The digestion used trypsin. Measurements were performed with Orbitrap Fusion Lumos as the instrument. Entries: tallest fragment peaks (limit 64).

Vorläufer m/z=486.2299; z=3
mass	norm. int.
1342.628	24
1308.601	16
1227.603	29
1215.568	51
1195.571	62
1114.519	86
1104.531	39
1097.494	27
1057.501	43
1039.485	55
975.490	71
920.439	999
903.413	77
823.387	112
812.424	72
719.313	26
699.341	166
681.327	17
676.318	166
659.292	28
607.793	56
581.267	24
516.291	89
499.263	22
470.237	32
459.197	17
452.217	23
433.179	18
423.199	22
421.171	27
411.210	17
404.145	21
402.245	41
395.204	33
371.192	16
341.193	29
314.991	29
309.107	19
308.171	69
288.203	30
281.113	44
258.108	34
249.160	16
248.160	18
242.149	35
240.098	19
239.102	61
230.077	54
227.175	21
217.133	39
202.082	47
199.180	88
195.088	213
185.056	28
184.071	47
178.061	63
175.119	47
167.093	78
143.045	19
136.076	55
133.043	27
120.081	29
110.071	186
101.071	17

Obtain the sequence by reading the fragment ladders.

The precursor is at m/z 486.2299, its charge is 3+, and its neutral mass is 1455.668 Da.

Stepping through the y ions from the C-terminus, beginning from water plus a proton (19.018):
y1 175.119: +156.101 = R
y2 288.203: +113.084 = L/I
y3 402.245: +114.042 = N
y4 516.291: +114.046 = N
y5 676.318: +160.027 = C(+57.02)
y6 823.387: +147.069 = F
y7 920.439: +97.052 = P
y8 1057.501: +137.062 = H
y9 1114.519: +57.018 = G
y10 1227.603: +113.084 = L/I
y11 1342.628: +115.025 = D
From the last y ion to the whole peptide (MH+): 114.05 = N

We match the spectrum to NDLGHPFC[+57.0215]NNLR, calculated mass 1455.668 Da. The steps do not tell L from I, so the letters chosen there are not shown by the ladders.

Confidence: 99%
Matched peaks: 175.119 = y1, 288.203 = y2, 402.245 = y3, 516.291 = y4, 676.318 = y5, 823.387 = y6, 920.439 = y7, 1057.501 = y8, 1114.519 = y9, 1227.603 = y10, 1342.628 = y11, 230.077 = b2, 499.263 = y4-NH3, 659.292 = y5-NH3, 903.413 = y7-NH3, 1097.494 = y9-NH3, 202.082 = a2, 167.093 = internal-GH-CO, 195.088 = internal-GH, 308.171 = internal-LGH, 423.199 = internal-DLGH, 110.071 = immonium H, 120.081 = immonium F, 133.043 = immonium C(cam)
Looks chimeric with: ILQEYITQEGHK/3 at m/z 486.92, with 227.175 = b2, 341.193 = y3, 470.237 = y4, 699.341 = y6, 812.424 = y7, 975.490 = y8, 1104.531 = y9